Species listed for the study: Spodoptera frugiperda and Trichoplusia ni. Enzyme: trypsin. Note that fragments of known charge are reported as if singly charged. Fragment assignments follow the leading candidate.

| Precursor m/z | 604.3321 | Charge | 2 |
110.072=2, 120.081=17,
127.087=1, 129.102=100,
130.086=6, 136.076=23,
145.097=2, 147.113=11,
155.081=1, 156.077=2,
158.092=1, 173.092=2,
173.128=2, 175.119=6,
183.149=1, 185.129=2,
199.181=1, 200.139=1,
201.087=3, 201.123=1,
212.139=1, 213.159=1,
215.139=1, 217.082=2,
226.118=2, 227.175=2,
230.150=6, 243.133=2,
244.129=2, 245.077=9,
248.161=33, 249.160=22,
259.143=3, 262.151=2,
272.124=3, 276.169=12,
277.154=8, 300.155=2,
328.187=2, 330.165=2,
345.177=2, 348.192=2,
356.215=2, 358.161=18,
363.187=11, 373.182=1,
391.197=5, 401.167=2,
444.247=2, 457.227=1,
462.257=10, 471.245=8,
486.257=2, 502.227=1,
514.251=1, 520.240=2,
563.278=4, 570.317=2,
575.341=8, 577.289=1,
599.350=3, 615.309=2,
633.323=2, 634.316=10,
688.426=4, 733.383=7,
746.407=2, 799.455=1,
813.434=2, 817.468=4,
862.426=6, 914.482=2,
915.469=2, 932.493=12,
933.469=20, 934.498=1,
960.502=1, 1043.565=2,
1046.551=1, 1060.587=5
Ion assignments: 147.113 is y1 +K; 248.161 is y2 +T; 363.187 is y3 +D; 462.257 is y4 +V; 575.341 is y5 +I; 688.426 is y6 +I; 817.468 is y7 +E; 932.493 is y8 +D; 1060.587 is y9 +K; 276.169 is b2 +FK; 391.197 is b3 +D; 520.240 is b4 +E; 633.323 is b5 +I; 746.407 is b6 +I; 960.502 is b8 +VD; 129.102 is y1-18; 130.086 is y1-17; 230.150 is y2-18; 345.177 is y3-18; 444.247 is y4-18; 799.455 is y7-18; 914.482 is y8-18; 915.469 is y8-17; 1043.565 is y9-17; 259.143 is b2-17; 502.227 is b4-18; 615.309 is b5-18; 328.187 is internal IVD; 356.215 is internal EII; 358.161 is internal DEI; 471.245 is internal DEII; 486.257 is internal KDEI; 120.081 is imm F
Rank 1: FKDEIIVDTK
Est. probability: 99%
Modifications: none
Theoretical neutral mass: 1206.6496 Da
Precursor error: +0.0 ppm
Intensity explained: 63%
Bond coverage: 9 of 9
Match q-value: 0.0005
Neutral mass: 1206.650 Da